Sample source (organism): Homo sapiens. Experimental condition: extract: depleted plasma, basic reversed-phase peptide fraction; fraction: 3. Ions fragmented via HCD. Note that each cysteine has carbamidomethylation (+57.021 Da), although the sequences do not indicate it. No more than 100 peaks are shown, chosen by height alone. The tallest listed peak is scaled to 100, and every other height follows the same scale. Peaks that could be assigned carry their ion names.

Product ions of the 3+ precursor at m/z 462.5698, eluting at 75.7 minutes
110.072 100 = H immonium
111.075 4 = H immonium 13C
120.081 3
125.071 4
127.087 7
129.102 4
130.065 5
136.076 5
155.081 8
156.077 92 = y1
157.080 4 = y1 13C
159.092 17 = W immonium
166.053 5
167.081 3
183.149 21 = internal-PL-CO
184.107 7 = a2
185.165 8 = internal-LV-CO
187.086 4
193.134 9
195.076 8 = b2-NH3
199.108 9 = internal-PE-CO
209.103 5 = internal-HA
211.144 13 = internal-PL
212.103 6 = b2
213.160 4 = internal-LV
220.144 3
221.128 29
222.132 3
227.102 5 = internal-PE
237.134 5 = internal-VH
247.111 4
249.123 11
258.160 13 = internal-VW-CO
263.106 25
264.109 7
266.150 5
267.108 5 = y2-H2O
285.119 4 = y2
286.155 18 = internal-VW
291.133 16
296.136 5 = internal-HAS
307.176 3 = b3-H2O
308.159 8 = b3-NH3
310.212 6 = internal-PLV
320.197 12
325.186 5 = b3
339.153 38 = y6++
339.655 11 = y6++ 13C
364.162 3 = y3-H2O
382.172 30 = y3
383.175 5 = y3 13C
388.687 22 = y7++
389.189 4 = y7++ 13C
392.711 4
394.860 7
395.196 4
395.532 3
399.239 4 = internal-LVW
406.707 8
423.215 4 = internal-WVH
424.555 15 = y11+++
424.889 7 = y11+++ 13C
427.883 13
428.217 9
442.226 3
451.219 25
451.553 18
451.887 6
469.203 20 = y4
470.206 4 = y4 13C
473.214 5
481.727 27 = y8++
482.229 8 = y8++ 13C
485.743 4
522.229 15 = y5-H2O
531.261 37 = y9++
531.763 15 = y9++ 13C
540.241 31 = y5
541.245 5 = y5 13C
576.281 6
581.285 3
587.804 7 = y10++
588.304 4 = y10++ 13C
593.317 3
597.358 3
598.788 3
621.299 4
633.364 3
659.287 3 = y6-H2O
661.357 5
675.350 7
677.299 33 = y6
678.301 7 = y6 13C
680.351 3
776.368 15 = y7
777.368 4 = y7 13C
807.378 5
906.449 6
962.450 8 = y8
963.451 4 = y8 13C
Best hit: NPLVWVHASPEH
Assignment confidence: 99%
Next best: none found
Modifications: none
Cleavages seen: 11 of 11
Measured neutral mass: 1384.688 Da
Order taken from the database: none